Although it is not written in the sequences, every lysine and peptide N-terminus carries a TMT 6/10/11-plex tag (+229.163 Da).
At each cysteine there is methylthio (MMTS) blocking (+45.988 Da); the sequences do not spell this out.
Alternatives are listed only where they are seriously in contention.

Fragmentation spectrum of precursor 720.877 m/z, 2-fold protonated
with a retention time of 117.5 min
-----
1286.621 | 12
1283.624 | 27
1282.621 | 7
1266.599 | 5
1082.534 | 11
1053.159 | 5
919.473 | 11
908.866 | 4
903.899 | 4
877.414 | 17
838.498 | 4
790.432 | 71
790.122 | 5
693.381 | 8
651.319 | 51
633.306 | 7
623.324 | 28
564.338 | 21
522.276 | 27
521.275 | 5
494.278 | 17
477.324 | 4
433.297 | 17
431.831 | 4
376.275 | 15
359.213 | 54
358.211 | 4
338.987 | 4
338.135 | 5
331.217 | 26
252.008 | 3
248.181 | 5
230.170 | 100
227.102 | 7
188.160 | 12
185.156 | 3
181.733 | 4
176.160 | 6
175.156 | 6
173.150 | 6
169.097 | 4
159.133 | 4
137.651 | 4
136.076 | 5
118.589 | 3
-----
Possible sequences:
1. EYEPEMGK | 99%
Mods: only the fixed ones
Formula: C58[13C]8H103N11[15N]2O20S
Calculated monoisotopic mass: 1439.7372 Da
Backbone bonds with an ion: 7 of 7
Neutral mass: 1439.739 Da
Order not shown by the fragments: none
Peak labels:
- 230.17: cleaved tag
- 790.43: y5+
- 359.21: b1+
- 651.32: b3+
- 623.32: a3+
- 522.28: b2+
- 331.22: a1+
- 564.34: y3+
- 433.30: y2+
- 494.28: a2+
- 877.41: b5+
- 376.28: y1+
- 1082.53: y7+
- 919.47: y6+
- 693.38: y4+
- 227.10: internal-EP
- 633.31: b3-H2O+
- 136.08: Imm-Y

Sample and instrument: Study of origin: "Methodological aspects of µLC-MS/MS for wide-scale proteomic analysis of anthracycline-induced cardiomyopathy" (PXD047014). The sample was obtained from Oryctolagus cuniculus. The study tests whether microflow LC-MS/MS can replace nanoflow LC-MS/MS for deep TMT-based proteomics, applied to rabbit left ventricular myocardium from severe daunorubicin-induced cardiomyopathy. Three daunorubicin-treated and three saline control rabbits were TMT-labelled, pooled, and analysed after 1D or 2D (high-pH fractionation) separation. The protein sample was treated with trypsin for digestion. These are HCD spectra acquired on Q Exactive.